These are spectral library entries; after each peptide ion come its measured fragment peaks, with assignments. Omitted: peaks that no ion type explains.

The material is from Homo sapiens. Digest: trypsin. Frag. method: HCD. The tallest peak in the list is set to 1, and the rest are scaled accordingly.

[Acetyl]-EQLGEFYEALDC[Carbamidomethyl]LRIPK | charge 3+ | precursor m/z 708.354
[101.0703] 0.13 "imm(Q)"
[120.0807] 0.50 "imm(F)"
[136.0751] 0.28 "imm(Y)"
[144.0654] 0.51 "a1"
[172.0599] 0.11 "b1"
[187.0701] 0.12 "internal GE"
[244.1654] 0.45 "y2"
[272.1229] 0.20 "a2"
[282.1075] 0.37 "b2-H2O"
[283.0954] 0.11 "b2-NH3"
[300.1184] 0.63 "b2"
[334.1398] 0.21 "internal GEF"
[607.8298] 0.16 "y10 2+"
[689.3633] 0.28 "y11 2+"
[746.3286] 0.11 "b6"
[762.9021] 0.42 "y12 2+"
[786.4608] 0.20 "y6"
[827.4172] 0.11 "y13 2+"
[855.9308] 1.00 "y14 2+"
[901.4922] 0.52 "y7"
[912.4711] 0.71 "y15 2+"
[1014.5757] 0.21 "y8"
[1085.6199] 0.55 "y9"
[1214.6558] 0.43 "y10"
[1377.7156] 0.18 "y11"
Reliability: 99%